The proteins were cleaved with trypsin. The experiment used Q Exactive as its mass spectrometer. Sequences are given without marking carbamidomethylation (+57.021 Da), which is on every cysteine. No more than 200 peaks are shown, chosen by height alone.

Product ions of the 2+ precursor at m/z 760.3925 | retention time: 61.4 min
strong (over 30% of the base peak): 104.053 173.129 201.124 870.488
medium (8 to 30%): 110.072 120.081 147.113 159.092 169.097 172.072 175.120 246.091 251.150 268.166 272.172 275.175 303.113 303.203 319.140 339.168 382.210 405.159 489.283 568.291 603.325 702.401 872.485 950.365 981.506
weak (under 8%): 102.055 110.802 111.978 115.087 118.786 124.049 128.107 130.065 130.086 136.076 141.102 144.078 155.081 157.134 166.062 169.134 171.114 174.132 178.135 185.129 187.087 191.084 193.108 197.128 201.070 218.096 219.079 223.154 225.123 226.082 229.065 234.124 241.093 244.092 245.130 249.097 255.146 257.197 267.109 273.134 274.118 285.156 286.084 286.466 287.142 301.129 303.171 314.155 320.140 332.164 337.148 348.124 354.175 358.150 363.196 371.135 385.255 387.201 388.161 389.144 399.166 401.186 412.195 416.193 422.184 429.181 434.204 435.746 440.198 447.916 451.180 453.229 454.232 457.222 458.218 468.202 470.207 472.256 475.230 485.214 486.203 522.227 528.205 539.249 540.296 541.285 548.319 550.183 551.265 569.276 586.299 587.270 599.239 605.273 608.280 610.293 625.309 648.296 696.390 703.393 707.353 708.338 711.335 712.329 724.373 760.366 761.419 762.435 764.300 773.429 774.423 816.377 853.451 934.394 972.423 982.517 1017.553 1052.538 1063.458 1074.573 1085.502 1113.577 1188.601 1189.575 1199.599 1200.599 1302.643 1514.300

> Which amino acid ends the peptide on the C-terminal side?
K (lysine).

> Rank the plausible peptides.
SLMNGFPAVNWGVK [0.99]

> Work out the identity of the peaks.
M immonium 104.053
F immonium 120.081
y1-NH3 130.086
int PA-CO 141.102
int NG-CO 144.078
y1 147.113
W immonium 159.092
int PA 169.097
int AV 171.114
int NG 172.072
a2 173.129
a2 13C 174.132
b2 201.124
int MN-CO 218.096
int LM 245.130
int MN 246.091
int PAV 268.166
int NW-CO 273.134
int AVN 285.156
int NW 301.129
int MNG 303.113
y3 303.203
b3-H2O 314.155
int NGF 319.140
int NGF 13C 320.140
b3 332.164
int NWG 358.150
int PAVN 382.210
int NGFP 416.193
b4-NH3 429.181
y8^2 435.746
int VNWG 457.222
y4-NH3 472.256
b5-H2O 485.214
b5-NH3 486.203
y4 489.283
int PAVNW 568.291
y5-NH3 586.299
y5 603.325
int PAVNWG 625.309
y6 702.401
y7 773.429
y8-NH3 853.451
y8 870.488
y9 1017.553
y10 1074.573
y12-NH3 1302.643